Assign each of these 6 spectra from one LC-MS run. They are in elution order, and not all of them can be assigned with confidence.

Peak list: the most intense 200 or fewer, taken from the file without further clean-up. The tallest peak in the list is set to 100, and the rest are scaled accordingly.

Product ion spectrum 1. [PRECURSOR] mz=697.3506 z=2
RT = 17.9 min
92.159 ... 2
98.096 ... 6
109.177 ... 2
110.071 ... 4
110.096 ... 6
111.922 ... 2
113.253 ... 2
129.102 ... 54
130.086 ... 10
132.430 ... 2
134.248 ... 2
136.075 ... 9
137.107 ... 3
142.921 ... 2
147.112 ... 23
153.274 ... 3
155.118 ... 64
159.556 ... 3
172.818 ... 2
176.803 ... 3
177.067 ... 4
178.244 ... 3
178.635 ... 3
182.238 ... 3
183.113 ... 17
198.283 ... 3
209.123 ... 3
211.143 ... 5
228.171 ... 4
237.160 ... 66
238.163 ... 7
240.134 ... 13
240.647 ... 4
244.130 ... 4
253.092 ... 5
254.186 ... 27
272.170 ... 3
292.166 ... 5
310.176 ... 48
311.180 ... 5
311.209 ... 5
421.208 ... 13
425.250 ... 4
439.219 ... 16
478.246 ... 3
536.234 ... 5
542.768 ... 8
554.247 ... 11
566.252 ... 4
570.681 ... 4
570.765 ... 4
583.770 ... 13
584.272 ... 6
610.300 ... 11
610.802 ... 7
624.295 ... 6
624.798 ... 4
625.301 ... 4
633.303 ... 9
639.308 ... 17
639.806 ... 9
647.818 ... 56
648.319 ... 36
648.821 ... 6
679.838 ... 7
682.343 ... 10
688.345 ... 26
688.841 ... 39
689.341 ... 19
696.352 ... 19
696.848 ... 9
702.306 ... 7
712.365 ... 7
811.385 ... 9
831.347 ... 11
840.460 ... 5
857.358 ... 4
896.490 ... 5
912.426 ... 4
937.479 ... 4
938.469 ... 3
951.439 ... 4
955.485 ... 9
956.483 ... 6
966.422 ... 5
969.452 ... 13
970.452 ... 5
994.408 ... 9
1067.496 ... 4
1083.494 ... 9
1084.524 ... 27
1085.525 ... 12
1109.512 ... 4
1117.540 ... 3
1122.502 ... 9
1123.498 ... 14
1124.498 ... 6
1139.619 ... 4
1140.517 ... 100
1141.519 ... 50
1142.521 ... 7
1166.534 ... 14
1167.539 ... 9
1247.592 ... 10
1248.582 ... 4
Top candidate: (+26.02)-VKGNGTEKDEYK
Probability correct: 0.70
Other contenders: none
Interpreted peaks: 147.112 -> y1, 310.176 -> y2, 439.219 -> y3, 554.247 -> y4, 682.343 -> y5, 811.385 -> y6, 912.426 -> y7, 969.452 -> y8, 1083.494 -> y9, 1140.517 -> y10, 570.765 -> y10++, 254.186 -> b2, 311.209 -> b3, 425.250 -> b4, 292.166 -> b6++, 712.365 -> b7, 840.460 -> b8, 955.485 -> b9, 478.246 -> b9++, 1084.524 -> b10, 542.768 -> b10++, 1247.592 -> b11, 624.295 -> b11++, 129.102 -> y1-H2O, 130.086 -> y1-NH3, 421.208 -> y3-H2O, 536.234 -> y4-H2O, 951.439 -> y8-H2O, 1122.502 -> y10-H2O, 1123.498 -> y10-NH3, 237.160 -> b2-NH3, 937.479 -> b9-H2O, 938.469 -> b9-NH3, 1067.496 -> b10-NH3, 98.096 -> a1, 688.345 -> parent-H2O++, 688.841 -> parent-NH3++, 244.130 -> int KD, 136.075 -> immonium Y, 238.163 -> b2-NH3 iso1, 311.180 -> y2 iso1, 624.798 -> b11++ iso1, 625.301 -> b11++ iso2, 689.341 -> parent-NH3++ iso1, 956.483 -> b9 iso1, 970.452 -> y8 iso1, 1085.525 -> b10 iso1, 1124.498 -> y10-NH3 iso1, 1141.519 -> y10 iso1, 1142.521 -> y10 iso2

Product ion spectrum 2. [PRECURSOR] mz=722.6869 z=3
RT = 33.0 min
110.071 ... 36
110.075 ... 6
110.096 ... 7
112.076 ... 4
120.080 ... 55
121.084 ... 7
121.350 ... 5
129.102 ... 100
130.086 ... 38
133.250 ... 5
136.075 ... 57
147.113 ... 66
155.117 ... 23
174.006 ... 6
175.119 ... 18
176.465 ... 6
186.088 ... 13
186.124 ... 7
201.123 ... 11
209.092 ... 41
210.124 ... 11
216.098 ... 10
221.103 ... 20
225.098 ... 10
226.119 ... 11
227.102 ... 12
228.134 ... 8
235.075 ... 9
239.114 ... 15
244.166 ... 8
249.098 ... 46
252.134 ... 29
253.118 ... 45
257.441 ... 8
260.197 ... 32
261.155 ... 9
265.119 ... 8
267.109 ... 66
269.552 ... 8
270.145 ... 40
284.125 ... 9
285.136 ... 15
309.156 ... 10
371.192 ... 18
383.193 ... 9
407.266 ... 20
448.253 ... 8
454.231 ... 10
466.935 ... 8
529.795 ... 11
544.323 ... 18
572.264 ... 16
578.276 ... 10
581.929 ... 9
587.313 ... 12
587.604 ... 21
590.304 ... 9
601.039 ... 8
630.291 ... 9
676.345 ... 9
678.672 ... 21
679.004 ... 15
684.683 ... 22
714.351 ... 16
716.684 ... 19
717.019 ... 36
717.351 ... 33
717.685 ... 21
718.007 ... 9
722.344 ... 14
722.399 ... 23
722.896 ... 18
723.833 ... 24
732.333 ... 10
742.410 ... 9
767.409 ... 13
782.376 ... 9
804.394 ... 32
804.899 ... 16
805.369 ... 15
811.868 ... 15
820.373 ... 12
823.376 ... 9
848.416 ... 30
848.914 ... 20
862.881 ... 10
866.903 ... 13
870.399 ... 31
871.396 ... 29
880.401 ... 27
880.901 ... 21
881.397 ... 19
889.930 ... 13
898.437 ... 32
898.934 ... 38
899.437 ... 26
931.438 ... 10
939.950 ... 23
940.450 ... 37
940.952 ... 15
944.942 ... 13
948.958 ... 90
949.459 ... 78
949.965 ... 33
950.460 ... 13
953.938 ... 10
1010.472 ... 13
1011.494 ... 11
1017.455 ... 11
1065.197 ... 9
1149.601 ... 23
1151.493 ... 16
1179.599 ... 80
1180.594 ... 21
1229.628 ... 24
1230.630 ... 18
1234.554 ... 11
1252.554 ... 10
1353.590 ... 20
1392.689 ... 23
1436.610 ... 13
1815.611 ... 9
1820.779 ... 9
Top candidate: (+26.02)-DKTTSSQYGDELRDHFLK
Probability correct: 0.90
Other contenders: none
PTMs: an acetaldehyde adduct on the N-terminus | Bond coverage: 9 of 17
Interpreted peaks: 147.113 -> y1, 260.197 -> y2, 407.266 -> y3, 544.323 -> y4, 1229.628 -> y10, 1392.689 -> y11, 804.394 -> y13++, 898.437 -> y15++, 948.958 -> y16++, 270.145 -> b2, 371.192 -> b3, 811.868 -> b14++, 880.401 -> b15++, 953.938 -> b16++, 1010.472 -> b17++, 129.102 -> y1-H2O, 130.086 -> y1-NH3, 889.930 -> y15-NH3++, 939.950 -> y16-H2O++, 940.450 -> y16-NH3++, 252.134 -> b2-H2O, 253.118 -> b2-NH3, 454.231 -> b4-H2O, 716.684 -> parent-H2O+++, 717.019 -> parent-NH3+++, 216.098 -> int SQ, 285.136 -> int HF, 110.071 -> immonium H, 120.080 -> immonium F, 136.075 -> immonium Y, 121.084 -> immonium F iso1, 717.351 -> parent-NH3+++ iso1, 717.685 -> parent-NH3+++ iso2, 804.899 -> y13++ iso1, 880.901 -> b15++ iso1, 881.397 -> b15++ iso2, 898.934 -> y15++ iso1, 899.437 -> y15++ iso2, 940.952 -> y16-NH3++ iso1, 949.459 -> y16++ iso1, 949.965 -> y16++ iso2, 950.460 -> y16++ iso3, 1230.630 -> y10 iso1

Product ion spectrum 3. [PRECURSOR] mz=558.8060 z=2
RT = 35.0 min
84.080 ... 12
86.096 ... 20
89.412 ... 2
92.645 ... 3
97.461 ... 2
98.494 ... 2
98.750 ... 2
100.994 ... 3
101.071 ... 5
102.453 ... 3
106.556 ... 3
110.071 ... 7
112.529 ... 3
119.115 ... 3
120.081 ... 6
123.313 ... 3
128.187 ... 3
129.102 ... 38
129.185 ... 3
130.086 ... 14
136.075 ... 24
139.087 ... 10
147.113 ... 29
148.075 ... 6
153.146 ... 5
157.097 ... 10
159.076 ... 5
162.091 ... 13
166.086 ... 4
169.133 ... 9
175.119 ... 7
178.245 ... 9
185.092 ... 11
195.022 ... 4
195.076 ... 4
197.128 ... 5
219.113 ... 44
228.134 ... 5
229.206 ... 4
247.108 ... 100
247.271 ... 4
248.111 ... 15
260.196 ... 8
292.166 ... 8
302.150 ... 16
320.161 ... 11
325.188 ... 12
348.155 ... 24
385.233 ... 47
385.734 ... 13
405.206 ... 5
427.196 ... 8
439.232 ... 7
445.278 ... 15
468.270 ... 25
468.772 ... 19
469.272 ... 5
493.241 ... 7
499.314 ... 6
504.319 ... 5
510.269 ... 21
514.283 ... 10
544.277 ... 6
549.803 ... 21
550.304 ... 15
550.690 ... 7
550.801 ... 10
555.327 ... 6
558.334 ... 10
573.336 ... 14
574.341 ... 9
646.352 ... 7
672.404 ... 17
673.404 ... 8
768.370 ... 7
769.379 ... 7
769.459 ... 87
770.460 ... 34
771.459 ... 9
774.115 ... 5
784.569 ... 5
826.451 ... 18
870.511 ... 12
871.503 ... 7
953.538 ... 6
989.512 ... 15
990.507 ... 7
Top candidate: (+26.02)-YGTPVQNALK
Probability correct: 0.80
Other contenders: none
Interpreted peaks: 147.113 -> y1, 260.196 -> y2, 445.278 -> y4, 573.336 -> y5, 672.404 -> y6, 769.459 -> y7, 385.233 -> y7++, 870.511 -> y8, 247.108 -> b2, 348.155 -> b3, 544.277 -> b5, 129.102 -> y1-H2O, 130.086 -> y1-NH3, 427.196 -> b4-H2O, 768.370 -> b7-H2O, 162.091 -> a1, 219.113 -> a2, 320.161 -> a3, 549.803 -> parent-H2O++, 159.076 -> int GT, 169.133 -> int PV-CO, 197.128 -> int PV, 228.134 -> int VQ, 325.188 -> int PVQ, 439.232 -> int PVQN, 510.269 -> int PVQNA, 84.080 -> immonium K-NH3, 86.096 -> immonium L/I, 101.071 -> immonium Q, 136.075 -> immonium Y, 248.111 -> b2 iso1, 385.734 -> y7++ iso1, 550.304 -> parent-H2O++ iso1, 550.801 -> parent-H2O++ iso2, 574.341 -> y5 iso1, 673.404 -> y6 iso1, 770.460 -> y7 iso1, 771.459 -> y7 iso2

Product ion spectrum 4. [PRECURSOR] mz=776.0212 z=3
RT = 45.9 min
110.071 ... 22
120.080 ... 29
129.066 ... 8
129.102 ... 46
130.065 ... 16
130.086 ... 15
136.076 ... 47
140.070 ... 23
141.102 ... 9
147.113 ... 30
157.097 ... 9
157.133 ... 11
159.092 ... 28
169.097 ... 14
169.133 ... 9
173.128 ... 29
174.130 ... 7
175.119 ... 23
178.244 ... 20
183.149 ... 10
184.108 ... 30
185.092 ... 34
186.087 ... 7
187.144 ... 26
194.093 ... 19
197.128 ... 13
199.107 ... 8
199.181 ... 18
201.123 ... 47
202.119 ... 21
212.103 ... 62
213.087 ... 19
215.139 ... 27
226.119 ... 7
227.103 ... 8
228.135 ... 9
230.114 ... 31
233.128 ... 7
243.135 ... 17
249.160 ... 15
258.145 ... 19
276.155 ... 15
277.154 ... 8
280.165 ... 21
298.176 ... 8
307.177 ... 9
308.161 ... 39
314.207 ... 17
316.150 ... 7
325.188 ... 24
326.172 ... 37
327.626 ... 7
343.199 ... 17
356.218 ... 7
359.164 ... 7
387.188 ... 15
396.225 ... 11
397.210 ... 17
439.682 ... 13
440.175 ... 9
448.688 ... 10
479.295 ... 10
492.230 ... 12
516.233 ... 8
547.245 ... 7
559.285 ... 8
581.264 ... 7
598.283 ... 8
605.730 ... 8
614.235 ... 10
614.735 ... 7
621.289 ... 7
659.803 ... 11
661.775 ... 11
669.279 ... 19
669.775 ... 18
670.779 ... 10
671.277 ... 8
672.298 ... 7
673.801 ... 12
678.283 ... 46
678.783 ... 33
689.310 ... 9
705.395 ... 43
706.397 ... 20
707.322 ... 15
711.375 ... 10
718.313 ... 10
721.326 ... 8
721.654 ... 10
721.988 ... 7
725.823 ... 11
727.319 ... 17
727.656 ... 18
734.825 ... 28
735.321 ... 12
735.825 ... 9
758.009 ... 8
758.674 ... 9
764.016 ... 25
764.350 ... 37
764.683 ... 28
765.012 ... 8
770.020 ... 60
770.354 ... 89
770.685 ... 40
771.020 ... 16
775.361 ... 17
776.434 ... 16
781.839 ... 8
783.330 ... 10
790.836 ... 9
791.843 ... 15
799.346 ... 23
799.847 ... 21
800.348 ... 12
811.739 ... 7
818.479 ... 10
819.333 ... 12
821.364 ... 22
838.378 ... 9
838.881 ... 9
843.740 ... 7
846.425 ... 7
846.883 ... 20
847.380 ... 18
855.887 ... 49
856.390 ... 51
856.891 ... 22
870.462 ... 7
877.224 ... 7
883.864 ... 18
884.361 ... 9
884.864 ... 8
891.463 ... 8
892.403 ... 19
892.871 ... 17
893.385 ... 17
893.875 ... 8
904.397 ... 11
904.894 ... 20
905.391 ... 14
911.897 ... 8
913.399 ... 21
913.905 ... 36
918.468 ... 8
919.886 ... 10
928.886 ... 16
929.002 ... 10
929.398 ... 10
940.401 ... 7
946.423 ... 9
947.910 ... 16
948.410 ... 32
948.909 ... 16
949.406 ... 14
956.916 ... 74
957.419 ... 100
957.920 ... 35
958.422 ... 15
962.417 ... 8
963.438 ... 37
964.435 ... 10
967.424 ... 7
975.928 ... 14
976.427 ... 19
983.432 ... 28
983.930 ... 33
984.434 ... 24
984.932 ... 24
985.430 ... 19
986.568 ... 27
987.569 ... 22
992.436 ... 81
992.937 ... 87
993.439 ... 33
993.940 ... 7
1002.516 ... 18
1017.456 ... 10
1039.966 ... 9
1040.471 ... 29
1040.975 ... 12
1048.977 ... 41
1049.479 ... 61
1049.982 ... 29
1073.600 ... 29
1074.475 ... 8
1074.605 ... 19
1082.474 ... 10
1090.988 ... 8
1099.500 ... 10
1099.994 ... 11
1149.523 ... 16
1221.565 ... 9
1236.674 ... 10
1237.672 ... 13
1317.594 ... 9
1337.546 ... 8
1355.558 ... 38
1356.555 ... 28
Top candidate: no confident match

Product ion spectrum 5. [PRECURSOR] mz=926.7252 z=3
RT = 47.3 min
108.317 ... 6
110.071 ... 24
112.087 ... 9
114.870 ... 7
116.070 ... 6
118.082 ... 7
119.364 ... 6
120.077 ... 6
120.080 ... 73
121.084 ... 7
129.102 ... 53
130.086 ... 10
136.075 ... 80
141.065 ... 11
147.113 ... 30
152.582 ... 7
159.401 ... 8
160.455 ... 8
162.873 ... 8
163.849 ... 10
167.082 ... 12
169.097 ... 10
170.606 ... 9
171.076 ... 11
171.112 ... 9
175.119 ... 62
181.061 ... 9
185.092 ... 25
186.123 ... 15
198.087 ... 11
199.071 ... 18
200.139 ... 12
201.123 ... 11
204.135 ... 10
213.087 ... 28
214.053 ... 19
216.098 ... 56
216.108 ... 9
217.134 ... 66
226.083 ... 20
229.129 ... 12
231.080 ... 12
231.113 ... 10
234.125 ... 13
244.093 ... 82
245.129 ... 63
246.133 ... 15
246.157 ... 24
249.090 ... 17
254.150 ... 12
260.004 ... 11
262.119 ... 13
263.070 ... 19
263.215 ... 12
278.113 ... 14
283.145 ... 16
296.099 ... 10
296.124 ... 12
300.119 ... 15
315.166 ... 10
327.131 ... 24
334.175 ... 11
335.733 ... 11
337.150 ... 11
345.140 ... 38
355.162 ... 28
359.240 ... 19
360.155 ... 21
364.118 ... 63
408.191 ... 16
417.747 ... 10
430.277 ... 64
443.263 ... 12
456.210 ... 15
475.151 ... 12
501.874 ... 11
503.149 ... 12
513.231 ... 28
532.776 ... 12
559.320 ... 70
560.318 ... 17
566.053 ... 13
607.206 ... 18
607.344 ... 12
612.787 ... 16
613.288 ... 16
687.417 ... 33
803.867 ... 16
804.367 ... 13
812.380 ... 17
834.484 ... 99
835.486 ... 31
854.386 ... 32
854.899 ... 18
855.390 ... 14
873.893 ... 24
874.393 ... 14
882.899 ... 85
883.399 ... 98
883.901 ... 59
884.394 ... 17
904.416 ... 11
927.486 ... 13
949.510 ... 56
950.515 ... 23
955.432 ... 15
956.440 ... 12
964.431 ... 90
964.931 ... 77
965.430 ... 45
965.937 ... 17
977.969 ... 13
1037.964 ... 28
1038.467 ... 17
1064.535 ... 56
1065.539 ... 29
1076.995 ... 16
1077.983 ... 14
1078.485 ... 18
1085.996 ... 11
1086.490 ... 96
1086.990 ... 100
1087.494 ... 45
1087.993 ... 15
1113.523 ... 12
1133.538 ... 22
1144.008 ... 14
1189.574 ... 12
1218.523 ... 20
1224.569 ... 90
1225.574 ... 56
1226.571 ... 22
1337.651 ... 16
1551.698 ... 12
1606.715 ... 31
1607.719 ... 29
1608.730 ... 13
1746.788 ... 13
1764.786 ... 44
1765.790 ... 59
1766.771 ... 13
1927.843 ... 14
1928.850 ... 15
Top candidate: NETM(+15.99)DPFYGTGD(-18.01)DIC(+57.02)DDFKEALAR
Probability correct: 0.45
Other contenders: NETM(+15.99)DPFYGTGDD(-18.01)IC(+57.02)DDFKEALAR 0.45
Positional isomers that this scan does not fully resolve.
From protein: Hemin-binding protein (CUB97_01420, A0A2M8M762)
Interpreted peaks for the first candidate: 175.119 -> y1, 246.157 -> y2, 359.240 -> y3, 430.277 -> y4, 559.320 -> y5, 687.417 -> y6, 834.484 -> y7, 417.747 -> y7++, 949.510 -> y8, 1064.535 -> y9, 532.776 -> y9++, 1224.569 -> y10, 612.787 -> y10++, 1337.651 -> y11, 1606.715 -> y14, 803.867 -> y14++, 854.386 -> y15++, 1764.786 -> y16, 882.899 -> y16++, 1927.843 -> y17, 964.431 -> y17++, 1037.964 -> y18++, 1086.490 -> y19++, 1144.008 -> y20++, 244.093 -> b2, 345.140 -> b3, 607.206 -> b5, 229.129 -> y2-NH3, 1746.788 -> y16-H2O, 873.893 -> y16-H2O++, 955.432 -> y17-H2O++, 1077.983 -> y19-NH3++, 226.083 -> b2-H2O, 327.131 -> b3-H2O, 475.151 -> b4-NH3, 216.098 -> a2, 185.092 -> int DP-CO, 213.087 -> int DP, 217.134 -> int PF-CO, 231.080 -> int TM(+15.99)-H2O, 245.129 -> int PF, 249.090 -> int TM(+15.99), 263.070 -> int M(+15.99)D, 360.155 -> int DPF, 364.118 -> int TM(+15.99)D, 408.191 -> int PFY, 112.087 -> immonium R-NH3, 120.080 -> immonium F, 136.075 -> immonium Y, 121.084 -> immonium F iso1, 246.133 -> int PF iso1, 560.318 -> y5 iso1, 613.288 -> y10++ iso1, 804.367 -> y14++ iso1, 835.486 -> y7 iso1, 874.393 -> y16-H2O++ iso1, 883.399 -> y16++ iso1, 883.901 -> y16++ iso2, 950.515 -> y8 iso1, 964.931 -> y17++ iso1, 965.430 -> y17++ iso2, 965.937 -> y17++ iso3, 1038.467 -> y18++ iso1, 1065.539 -> y9 iso1, 1078.485 -> y19-NH3++ iso1, 1086.990 -> y19++ iso1, 1087.494 -> y19++ iso2, 1087.993 -> y19++ iso3, 1225.574 -> y10 iso1, 1226.571 -> y10 iso2, 1607.719 -> y14 iso1, 1608.730 -> y14 iso2, 1765.790 -> y16 iso1, 1928.850 -> y17 iso1

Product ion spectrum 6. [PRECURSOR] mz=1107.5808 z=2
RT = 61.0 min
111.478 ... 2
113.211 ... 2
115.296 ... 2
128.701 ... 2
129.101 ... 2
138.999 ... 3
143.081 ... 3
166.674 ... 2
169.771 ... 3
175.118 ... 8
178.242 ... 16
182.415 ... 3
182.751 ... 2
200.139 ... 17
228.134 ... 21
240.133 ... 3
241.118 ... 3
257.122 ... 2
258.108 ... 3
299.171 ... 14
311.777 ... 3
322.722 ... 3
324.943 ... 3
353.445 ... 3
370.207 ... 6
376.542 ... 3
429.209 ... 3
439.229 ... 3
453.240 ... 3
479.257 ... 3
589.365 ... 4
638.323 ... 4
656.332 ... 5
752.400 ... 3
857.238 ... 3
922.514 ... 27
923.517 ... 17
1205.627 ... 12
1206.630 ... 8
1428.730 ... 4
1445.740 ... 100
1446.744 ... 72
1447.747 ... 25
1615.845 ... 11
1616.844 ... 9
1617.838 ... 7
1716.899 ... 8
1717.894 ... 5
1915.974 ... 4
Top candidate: NIAAQTGIPE(+14.02)PADWFSTLLR
Probability correct: 0.85
Other contenders: none
PTMs: methylation on E10 | Formula: C101H156N26O30 | Bond coverage: 11 of 19 | From protein: YicC family protein (CTM62_07015, A0A2D3L7D2)
Interpreted peaks: 175.118 -> y1, 589.365 -> y5, 922.514 -> y7, 1205.627 -> y10, 1445.740 -> y12, 1615.845 -> y14, 1716.899 -> y15, 1915.974 -> y17, 228.134 -> b2, 299.171 -> b3, 370.207 -> b4, 656.332 -> b7, 638.323 -> b7-H2O, 200.139 -> a2, 143.081 -> int AA, 241.118 -> int PE(+14.02), 923.517 -> y7 iso1, 1206.630 -> y10 iso1, 1446.744 -> y12 iso1, 1447.747 -> y12 iso2, 1616.844 -> y14 iso1, 1617.838 -> y14 iso2, 1717.894 -> y15 iso1

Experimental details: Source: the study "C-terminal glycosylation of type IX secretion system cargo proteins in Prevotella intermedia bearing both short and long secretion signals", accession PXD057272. The sample under study is from Prevotella intermedia ATCC 25611 = DSM 20706. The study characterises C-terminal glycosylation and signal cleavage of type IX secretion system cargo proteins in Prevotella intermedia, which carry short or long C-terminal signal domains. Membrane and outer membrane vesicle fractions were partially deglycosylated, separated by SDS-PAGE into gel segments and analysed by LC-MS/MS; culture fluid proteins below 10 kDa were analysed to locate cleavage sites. Sample details: strain: ATCC 25611; medium: brain-heart infusion and tryptic soy broth with hemin, vitamin K and cysteine; time: 24 h growth. Protease: trypsin. Instrument = Orbitrap Fusion Lumos.